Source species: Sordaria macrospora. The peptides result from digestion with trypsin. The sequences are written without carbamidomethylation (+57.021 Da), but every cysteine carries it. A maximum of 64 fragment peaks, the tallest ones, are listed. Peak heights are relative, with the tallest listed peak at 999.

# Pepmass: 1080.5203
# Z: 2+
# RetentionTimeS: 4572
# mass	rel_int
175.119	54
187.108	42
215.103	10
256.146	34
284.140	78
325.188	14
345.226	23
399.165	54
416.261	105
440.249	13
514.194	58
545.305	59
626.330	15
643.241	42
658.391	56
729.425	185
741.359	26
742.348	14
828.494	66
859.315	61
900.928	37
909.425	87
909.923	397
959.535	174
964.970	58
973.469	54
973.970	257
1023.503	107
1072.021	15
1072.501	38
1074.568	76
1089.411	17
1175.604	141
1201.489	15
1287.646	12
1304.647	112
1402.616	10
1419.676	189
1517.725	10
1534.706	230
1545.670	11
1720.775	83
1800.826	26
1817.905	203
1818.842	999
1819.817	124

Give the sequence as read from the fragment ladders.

The neutral mass is 2159.026 Da for the 2+ precursor at m/z 1080.5203.

With water plus a proton (19.018) as the starting point, the y ladder from the C-terminus reads:
y1 175.119: +156.101 = R
y3 345.226: +170.107 = possibly A + V, or G + L/I (order not shown)
y4 416.261: +71.035 = A
y5 545.305: +129.044 = E
y6 658.391: +113.086 = L/I
y7 729.425: +71.034 = A
y8 828.494: +99.069 = V
y9 959.535: +131.041 = M
y10 1074.568: +115.033 = D
y11 1175.604: +101.036 = T
y12 1304.647: +129.043 = E
y13 1419.676: +115.029 = D
y14 1534.706: +115.030 = D
y15 1720.775: +186.069 = W
Remaining mass between the last y ion and MH+: 439.26 = a gap, left open

The b series is read from the N-terminus and starts from a proton (1.007):
b2 215.103: +214.096 = possibly D + V (order not shown)
b4 440.249: +225.146 = possibly K + P (order not shown)
b5 626.330: +186.081 = W
b6 741.359: +115.029 = D
b ion 1201.489: +460.130 = a gap, left open

Sequence with mass gaps: [gap 214.096][gap 225.146]WDDETDMVALEA[gap 170.107]R. Mass does not tell L from I, so L stands for either.

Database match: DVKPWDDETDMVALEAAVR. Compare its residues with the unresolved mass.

The gap of 214.096 is DV, calculated 214.095.
The gap of 225.146 is KP, calculated 225.148.
The gap of 170.107 is AV, calculated 170.106.
Its calculated mass is 2159.020 Da, and the precursor gives 2159.026.

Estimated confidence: confident
Assignments:
175.119  y1
345.226  y3
416.261  y4
545.305  y5
658.391  y6
729.425  y7
828.494  y8
959.535  y9
1074.568  y10
1175.604  y11
1304.647  y12
1419.676  y13
1534.706  y14
1720.775  y15
909.425  y16 2+
973.469  y17 2+
215.103  b2
440.249  b4
626.330  b5
741.359  b6
1201.489  b10
1800.826  y16-NH3
964.970  y17-NH3 2+
325.188  b3-H2O
187.108  a2
1072.021  precursor-NH3 2+
256.146  internal PW-CO
284.140  internal PW
399.165  internal PWD
514.194  internal PWDD